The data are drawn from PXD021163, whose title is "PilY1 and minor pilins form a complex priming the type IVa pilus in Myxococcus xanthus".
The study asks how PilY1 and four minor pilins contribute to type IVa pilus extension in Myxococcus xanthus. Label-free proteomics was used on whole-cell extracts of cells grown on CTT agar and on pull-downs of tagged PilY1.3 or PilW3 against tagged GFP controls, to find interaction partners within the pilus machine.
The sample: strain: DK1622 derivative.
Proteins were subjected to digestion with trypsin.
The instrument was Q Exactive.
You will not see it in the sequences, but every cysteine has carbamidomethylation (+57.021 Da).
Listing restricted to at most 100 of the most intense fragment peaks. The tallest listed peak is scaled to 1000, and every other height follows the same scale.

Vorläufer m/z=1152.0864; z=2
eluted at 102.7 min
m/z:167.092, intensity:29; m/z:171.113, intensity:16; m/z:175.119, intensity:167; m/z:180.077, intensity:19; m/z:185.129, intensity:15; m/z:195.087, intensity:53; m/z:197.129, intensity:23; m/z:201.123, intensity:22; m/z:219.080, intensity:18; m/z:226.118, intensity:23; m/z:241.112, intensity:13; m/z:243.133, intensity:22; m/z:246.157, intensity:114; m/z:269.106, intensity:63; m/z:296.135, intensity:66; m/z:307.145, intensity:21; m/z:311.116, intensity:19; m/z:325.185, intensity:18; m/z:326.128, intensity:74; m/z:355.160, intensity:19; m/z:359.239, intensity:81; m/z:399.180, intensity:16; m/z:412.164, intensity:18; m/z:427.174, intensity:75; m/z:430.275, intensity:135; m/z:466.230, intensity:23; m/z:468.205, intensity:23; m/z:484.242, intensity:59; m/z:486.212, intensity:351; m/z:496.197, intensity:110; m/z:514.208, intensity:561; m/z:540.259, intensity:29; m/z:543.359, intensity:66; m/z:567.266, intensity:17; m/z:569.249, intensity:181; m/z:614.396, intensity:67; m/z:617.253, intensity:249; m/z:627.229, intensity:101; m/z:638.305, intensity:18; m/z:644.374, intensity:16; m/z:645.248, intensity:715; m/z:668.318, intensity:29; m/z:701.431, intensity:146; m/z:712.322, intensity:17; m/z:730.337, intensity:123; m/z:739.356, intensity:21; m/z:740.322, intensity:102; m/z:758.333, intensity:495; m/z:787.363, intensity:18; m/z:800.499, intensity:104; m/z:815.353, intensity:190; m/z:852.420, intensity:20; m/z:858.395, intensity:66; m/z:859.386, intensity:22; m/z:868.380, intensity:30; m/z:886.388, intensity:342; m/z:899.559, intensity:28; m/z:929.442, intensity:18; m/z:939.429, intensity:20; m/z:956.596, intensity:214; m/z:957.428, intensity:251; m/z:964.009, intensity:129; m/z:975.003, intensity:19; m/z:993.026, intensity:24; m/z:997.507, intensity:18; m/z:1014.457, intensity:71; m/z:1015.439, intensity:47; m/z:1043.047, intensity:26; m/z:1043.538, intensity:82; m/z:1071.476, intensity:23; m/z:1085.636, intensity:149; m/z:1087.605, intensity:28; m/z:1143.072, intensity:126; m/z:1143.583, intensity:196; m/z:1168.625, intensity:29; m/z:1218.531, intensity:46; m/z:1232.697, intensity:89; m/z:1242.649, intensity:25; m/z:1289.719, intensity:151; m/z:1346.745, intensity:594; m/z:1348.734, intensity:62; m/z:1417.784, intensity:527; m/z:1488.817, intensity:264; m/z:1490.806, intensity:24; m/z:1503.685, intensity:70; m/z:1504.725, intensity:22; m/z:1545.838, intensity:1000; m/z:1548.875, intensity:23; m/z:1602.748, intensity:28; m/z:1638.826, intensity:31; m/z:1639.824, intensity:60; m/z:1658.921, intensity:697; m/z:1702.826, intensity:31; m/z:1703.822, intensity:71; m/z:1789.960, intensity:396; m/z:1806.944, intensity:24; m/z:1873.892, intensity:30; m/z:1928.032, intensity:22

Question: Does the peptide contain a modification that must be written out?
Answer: No, none.

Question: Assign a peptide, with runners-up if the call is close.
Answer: SMTGHMLGAAGGFEGVVSALALAR (0.99)

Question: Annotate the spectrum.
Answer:
1545.838	y17
645.248	b6
1658.921	y18
1346.745	y14
514.208	b5
1417.784	y15
758.333	b7
1789.960	y19
486.212	a5
886.388	b9
1488.817	y16
957.428	b10
617.253	a6
956.596	y10
1143.583	precursor-NH3(2+)
815.353	b8
175.119	y1
1289.719	y13
1085.636	y11
701.431	y7
430.275	y4
964.009	y20(2+)
1143.072	precursor-H2O(2+)
730.337	a7
246.157	y2
496.197	b5-H2O
800.499	y8
740.322	b7-H2O
627.229	b6-H2O
1232.697	y12
359.239	y3
427.174	internal MTGH
326.128	internal GHM
1014.457	b11
1503.685	b16
614.396	y6
858.395	a9
296.135	internal TGH
543.359	y5
269.106	internal HM
195.087	internal GH
1218.531	b13
868.380	b9-H2O
1873.892	b20
167.092	internal GH-CO
1602.748	b17
899.559	y9
1043.047	y22(2+)
1071.476	b12
939.429	b10-H2O
219.080	b2
787.363	a8
171.113	internal LG
185.129	internal AL
241.112	internal HM-CO

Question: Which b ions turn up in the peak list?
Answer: b2, b5, b6, b7, b8, b9, b10, b11, b12, b13, b16, b17 and b20.

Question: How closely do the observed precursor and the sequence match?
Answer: Error +0.9 ppm vs. calculated m/z 1152.0854.